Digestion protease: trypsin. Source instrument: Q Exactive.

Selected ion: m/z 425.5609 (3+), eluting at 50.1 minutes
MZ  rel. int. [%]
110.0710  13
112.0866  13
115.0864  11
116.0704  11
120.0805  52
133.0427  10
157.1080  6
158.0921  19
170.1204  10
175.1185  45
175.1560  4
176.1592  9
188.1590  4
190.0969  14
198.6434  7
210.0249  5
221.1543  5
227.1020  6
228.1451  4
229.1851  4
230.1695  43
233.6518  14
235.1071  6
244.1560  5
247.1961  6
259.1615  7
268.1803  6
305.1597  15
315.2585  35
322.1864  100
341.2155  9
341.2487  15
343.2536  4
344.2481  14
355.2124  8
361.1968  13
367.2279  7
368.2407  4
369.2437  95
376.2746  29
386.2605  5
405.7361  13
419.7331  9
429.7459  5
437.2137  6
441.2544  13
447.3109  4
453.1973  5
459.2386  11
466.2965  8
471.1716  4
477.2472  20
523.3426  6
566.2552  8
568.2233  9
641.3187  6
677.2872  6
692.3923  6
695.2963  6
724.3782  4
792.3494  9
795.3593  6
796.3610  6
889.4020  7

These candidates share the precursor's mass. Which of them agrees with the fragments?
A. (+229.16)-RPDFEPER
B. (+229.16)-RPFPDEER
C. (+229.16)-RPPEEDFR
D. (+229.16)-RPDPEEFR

It's C: (+229.16)-RPPEEDFR.

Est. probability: 99%
Annotated peaks: 112.0866 -> imm(R-17); 120.0805 -> imm(F); 157.1080 -> y(1)-18; 158.0921 -> y(1)-17; 175.1185 -> y(1); 230.1695 -> whole tag; 233.6518 -> b(2)-17^2+; 305.1597 -> y(2)-17; 322.1864 -> y(2); 355.2124 -> b(4)^2+; 419.7331 -> b(5)^2+; 437.2137 -> y(3); 453.1973 -> internal-PPEE; 466.2965 -> b(2)-17; 471.1716 -> internal-PEED; 477.2472 -> b(6)^2+; 566.2552 -> y(4); 568.2233 -> internal-PPEED; 677.2872 -> y(5)-18; 692.3923 -> b(4)-17; 695.2963 -> y(5); 792.3494 -> y(6); 889.4020 -> y(7)